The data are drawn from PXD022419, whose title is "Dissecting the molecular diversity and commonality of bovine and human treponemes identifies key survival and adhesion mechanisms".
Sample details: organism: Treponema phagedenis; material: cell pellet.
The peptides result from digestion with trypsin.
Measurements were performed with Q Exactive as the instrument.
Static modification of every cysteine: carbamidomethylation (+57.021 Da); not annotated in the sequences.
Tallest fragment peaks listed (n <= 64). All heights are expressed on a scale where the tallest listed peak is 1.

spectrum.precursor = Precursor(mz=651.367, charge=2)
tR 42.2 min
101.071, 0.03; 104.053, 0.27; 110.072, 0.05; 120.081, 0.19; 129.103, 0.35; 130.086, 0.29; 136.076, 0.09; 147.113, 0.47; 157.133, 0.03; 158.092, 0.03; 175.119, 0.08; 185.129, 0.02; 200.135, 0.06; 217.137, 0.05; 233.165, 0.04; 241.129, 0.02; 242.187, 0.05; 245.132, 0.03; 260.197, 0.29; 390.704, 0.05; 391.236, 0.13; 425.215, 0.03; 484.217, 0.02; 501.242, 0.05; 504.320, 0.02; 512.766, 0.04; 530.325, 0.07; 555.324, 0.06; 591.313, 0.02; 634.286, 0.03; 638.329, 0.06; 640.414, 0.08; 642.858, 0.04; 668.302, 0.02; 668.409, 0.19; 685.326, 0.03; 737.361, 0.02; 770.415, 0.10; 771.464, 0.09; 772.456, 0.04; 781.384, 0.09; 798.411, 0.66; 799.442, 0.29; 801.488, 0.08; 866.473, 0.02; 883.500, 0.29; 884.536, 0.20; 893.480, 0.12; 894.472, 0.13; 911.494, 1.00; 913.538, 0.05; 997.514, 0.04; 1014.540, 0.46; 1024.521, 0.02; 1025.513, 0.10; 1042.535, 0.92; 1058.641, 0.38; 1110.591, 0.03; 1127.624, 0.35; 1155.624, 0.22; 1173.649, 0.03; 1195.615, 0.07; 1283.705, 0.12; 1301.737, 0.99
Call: QDTRPSLIMLK (prob. 0.99)
Chemical formula: C56H100N16O17S
Backbone bonds with an ion: 7 of 10
From protein: Transketolase (tkt, A0A0B7GWP7)
Assigned peaks: 147.113 [y1], 260.197 [y2], 391.236 [y3], 504.320 [y4], 801.488 [y7], 1058.641 [y9], 501.242 [b4], 685.326 [b6], 798.411 [b7], 911.494 [b8], 1042.535 [b9], 1155.624 [b10], 129.103 [y1-H2O], 130.086 [y1-NH3], 242.187 [y2-H2O], 484.217 [b4-NH3], 668.302 [b6-NH3], 781.384 [b7-NH3], 390.704 [b7-H2O^2], 893.480 [b8-H2O], 894.472 [b8-NH3], 1024.521 [b9-H2O], 1025.513 [b9-NH3], 512.766 [b9-H2O^2], 101.071 [a1], 770.415 [a7], 883.500 [a8], 1014.540 [a9], 1127.624 [a10], 642.858 [precursor-NH3^2], 217.137 [int(IM-CO)], 245.132 [int(IM)], 104.053 [Imm-M]